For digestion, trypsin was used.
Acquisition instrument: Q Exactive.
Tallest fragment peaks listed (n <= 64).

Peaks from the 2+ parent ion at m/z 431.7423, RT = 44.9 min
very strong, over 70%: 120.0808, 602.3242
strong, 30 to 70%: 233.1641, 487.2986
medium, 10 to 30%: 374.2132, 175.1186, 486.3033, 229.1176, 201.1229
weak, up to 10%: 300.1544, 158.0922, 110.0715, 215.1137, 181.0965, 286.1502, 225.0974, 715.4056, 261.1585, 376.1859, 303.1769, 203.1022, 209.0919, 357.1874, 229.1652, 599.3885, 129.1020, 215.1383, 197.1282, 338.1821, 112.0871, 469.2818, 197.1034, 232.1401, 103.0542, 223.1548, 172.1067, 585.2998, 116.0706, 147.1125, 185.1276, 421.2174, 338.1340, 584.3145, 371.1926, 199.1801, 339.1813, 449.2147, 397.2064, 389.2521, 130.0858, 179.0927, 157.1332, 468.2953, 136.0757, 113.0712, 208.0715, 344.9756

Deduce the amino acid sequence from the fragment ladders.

The 2+ precursor ion, m/z 431.7423, has neutral mass 861.470 Da.

Take water plus a proton (19.018) as the start and read the y series from the C-terminus:
y1 175.1186: +156.1008 = R
y2 232.1401: +57.0215 = G
y3 303.1769: +71.0368 = A
y4 374.2132: +71.0363 = A
y5 487.2986: +113.0854 = L/I
y6 602.3242: +115.0256 = D
y7 715.4056: +113.0814 = L/I
Last y ion to whole peptide (MH+): 147.07 = F

b ladder, starting at 1.007 for a proton, read from the N-terminus:
b2 261.1585: +260.1512 = a gap (could be F + L/I, in either order)
b3 376.1859: +115.0274 = D

The spectrum matches FIDIAAGR, whose calculated mass is 861.471 Da. The masses do not tell L from I, so that choice is not read from the ladders.

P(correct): 0.99
Fragment ions: y1 (175.1186) | y2 (232.1401) | y3 (303.1769) | y4 (374.2132) | y5 (487.2986) | y6 (602.3242) | y7 (715.4056) | b2 (261.1585) | b3 (376.1859) | y1-NH3 (158.0922) | y2-NH3 (215.1137) | y3-NH3 (286.1502) | y4-NH3 (357.1874) | y6-H2O (584.3145) | y6-NH3 (585.2998) | a2 (233.1641) | int IA-CO (157.1332) | int IA (185.1276) | int ID-CO (201.1229) | int ID (229.1176) | int DIA (300.1544) | int DIAA (371.1926) | imm R-NH3 (112.0871) | imm F (120.0808)